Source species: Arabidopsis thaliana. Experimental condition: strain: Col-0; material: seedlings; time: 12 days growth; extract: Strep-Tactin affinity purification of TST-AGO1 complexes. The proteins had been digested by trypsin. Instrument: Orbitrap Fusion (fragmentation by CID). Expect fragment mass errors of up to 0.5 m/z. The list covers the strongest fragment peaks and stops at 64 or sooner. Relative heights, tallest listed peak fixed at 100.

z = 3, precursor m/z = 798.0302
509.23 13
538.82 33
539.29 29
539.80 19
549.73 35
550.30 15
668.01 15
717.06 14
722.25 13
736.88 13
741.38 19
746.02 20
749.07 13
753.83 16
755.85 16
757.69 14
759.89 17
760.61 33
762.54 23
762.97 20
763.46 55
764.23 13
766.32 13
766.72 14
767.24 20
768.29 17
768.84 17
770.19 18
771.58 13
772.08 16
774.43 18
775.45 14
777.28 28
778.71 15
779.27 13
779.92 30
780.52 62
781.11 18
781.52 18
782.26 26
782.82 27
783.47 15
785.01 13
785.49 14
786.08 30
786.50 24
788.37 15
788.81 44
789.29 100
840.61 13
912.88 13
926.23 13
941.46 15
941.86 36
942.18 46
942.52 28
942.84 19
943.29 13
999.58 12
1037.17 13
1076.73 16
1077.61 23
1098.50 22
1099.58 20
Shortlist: unknown